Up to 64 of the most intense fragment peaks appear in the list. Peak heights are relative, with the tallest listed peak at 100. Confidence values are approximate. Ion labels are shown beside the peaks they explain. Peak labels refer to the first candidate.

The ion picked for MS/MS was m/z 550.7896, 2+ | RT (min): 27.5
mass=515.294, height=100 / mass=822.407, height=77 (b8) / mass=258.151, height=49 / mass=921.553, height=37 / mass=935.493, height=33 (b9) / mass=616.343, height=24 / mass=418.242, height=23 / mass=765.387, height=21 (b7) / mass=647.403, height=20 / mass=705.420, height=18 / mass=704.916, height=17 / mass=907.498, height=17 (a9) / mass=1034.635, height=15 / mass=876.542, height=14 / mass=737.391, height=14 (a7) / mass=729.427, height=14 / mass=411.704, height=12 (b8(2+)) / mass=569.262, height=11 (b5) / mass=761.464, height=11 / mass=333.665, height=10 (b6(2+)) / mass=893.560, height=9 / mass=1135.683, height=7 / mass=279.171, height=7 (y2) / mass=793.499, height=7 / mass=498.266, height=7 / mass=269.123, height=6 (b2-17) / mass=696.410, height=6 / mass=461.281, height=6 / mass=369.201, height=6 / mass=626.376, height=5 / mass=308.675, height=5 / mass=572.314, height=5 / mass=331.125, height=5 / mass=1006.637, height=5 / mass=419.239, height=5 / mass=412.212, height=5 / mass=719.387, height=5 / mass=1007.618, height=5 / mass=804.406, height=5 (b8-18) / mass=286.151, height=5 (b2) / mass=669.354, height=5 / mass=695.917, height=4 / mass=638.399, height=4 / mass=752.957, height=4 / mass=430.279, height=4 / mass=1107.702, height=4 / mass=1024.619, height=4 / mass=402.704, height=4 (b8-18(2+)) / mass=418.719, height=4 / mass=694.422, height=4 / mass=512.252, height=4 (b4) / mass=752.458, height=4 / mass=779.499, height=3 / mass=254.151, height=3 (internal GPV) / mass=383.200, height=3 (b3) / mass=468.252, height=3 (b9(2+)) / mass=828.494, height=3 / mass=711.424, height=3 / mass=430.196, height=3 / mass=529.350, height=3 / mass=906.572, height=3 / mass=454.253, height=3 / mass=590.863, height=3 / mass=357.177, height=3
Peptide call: ERPEGPVGLF (confident)
PTMs: none
Calculated monoisotopic mass: 1099.5662 Da
Intensity explained: 32%
Backbone bonds with an ion: 8 of 9
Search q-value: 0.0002
Protein match: Inositol-1-monophosphatase (suhB, Q1DB15)
Protein positions: 165-174
Protein's organism: Myxococcus xanthus

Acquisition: The sample analysed here came from Myxococcus xanthus DK 1622. Sample details: strain: DK1622 background; material: cells. The digestion used trypsin. Measured on Orbitrap Exploris 480 (HCD).